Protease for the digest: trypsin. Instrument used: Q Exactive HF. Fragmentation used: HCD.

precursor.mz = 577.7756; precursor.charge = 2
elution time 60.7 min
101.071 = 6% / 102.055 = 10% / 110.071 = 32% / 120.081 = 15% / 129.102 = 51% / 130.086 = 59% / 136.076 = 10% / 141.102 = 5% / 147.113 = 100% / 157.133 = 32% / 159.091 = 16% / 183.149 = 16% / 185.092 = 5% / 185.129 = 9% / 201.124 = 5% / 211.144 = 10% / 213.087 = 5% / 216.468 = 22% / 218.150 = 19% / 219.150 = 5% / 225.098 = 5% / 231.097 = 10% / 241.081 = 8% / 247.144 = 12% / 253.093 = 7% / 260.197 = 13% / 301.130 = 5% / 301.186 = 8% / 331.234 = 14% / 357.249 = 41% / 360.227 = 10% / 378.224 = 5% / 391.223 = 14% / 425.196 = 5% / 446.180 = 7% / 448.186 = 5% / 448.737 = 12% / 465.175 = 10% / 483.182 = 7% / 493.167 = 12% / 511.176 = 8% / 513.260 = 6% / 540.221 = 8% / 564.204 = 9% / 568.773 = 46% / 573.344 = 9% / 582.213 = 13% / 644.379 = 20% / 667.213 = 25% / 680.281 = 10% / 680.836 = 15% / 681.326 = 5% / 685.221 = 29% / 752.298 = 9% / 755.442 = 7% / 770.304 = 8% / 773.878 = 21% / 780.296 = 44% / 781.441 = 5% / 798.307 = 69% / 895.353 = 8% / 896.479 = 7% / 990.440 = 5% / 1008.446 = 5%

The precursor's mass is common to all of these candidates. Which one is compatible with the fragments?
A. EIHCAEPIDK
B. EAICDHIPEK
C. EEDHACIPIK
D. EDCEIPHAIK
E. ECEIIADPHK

EEDHACIPIK, option C.

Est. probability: 90%
Peak identities: 102.055 = a1, 110.071 = immonium H, 129.102 = y1-H2O, 130.086 = y1-NH3, 147.113 = y1, 183.149 = int(IP-CO), 211.144 = int(IP), 225.098 = int(DH-CO), 231.097 = a2, 241.081 = b2-H2O, 253.093 = int(DH), 260.197 = y2, 357.249 = y3, 391.223 = y7++, 425.196 = int(HACI), 448.186 = b8++, 448.737 = y8++, 483.182 = a4, 493.167 = b4-H2O, 511.176 = b4, 513.260 = y9++, 564.204 = b5-H2O, 568.773 = precursor-H2O++, 573.344 = y5, 582.213 = b5, 644.379 = y6, 667.213 = b6-H2O, 685.221 = b6, 780.296 = b7-H2O, 781.441 = y7, 798.307 = b7, 895.353 = b8, 896.479 = y8, 990.440 = b9-H2O, 1008.446 = b9